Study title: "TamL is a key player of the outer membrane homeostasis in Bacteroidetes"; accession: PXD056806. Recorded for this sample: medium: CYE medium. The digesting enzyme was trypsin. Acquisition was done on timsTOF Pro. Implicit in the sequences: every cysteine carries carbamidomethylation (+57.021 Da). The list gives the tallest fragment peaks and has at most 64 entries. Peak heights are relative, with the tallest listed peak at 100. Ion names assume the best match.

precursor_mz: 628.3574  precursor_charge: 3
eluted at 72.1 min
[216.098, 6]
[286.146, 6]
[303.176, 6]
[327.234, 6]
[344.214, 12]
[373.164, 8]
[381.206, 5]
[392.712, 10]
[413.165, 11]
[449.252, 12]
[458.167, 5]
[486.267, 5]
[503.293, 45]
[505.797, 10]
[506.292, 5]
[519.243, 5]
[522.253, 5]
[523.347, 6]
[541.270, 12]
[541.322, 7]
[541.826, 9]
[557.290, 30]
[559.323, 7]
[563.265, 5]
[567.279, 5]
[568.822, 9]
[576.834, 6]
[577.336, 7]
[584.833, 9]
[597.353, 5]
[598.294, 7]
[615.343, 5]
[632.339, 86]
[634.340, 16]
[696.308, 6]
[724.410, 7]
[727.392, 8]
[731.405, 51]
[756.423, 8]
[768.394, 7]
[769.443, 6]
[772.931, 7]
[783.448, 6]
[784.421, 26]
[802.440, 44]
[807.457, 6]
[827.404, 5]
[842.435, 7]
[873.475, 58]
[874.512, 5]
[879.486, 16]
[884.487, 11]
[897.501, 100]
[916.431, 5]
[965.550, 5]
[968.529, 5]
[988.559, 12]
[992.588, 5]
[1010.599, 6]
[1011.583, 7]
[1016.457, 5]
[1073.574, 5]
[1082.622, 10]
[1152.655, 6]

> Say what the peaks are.
303.176 y(2)+ +QR, 503.293 y(4)+ +LS, 632.339 y(5)+ +E, 731.405 y(6)+ +V, 802.440 y(7)+ +A, 873.475 y(8)+ +A, 784.421 b(7)+, 392.712 b(7)++, 897.501 b(8)+ +I, 449.252 b(8)++, 1010.599 b(9)+ +I, 505.797 b(9)++, 541.322 b(10)++ +A, 1152.655 b(11)+ +A, 576.834 b(11)++, 286.146 y(2)-NH3+, 486.267 y(4)-NH3+, 1082.622 y(10)-NH3+, 577.336 y(11)-NH3++, 879.486 b(8)-H2O+, 992.588 b(9)-H2O+, 756.423 a(7)+, 216.098 int. SQ, 541.826 b(10)++ 13C

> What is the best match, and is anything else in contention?
VQIKDEAIIAAVELSQR, probability 99%